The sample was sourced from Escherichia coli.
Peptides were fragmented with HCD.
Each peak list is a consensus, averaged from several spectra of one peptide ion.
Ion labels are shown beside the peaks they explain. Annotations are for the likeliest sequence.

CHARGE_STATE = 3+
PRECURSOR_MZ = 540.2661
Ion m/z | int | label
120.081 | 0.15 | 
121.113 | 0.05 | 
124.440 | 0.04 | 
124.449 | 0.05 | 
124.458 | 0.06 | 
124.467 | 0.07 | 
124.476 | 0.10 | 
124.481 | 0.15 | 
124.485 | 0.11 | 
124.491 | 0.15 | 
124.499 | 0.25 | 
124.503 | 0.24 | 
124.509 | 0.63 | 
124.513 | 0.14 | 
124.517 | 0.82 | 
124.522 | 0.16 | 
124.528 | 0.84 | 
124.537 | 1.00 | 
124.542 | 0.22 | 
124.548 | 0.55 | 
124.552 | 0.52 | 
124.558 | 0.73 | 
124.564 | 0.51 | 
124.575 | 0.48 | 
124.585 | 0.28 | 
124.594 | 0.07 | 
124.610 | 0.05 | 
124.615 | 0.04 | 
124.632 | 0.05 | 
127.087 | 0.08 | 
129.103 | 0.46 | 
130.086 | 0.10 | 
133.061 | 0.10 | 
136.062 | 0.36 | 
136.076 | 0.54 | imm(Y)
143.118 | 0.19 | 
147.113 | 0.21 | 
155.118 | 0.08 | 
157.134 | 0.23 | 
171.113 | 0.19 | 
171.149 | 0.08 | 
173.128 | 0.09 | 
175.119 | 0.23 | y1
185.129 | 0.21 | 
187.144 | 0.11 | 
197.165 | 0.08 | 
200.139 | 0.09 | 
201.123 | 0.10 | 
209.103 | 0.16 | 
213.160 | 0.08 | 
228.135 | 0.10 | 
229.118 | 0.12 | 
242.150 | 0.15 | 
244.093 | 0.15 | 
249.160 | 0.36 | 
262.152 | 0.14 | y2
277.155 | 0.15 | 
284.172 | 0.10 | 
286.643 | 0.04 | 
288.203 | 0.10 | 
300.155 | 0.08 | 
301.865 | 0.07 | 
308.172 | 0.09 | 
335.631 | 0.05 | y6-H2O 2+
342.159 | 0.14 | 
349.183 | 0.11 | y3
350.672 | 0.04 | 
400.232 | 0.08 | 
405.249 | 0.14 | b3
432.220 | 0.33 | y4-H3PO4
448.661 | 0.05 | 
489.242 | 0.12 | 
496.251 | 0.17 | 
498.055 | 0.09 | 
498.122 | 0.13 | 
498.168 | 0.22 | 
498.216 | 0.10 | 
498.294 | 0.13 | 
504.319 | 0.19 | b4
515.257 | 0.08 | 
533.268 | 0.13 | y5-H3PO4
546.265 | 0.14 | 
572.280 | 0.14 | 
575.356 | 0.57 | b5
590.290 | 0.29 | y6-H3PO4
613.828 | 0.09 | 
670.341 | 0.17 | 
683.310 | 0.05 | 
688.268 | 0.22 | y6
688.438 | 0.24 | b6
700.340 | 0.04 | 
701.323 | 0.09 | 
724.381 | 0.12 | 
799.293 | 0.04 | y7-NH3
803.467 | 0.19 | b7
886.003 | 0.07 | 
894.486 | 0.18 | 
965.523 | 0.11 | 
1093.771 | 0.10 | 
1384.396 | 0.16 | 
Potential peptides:
* KYIVALDQGTT[Phospho]SSR [0.80]
* KYIVALDQGTTS[Phospho]SR [0.10]
* KYIVALDQGT[Phospho]TSSR [0.10]
Same sequence; the site is what is uncertain.
Species: Escherichia coli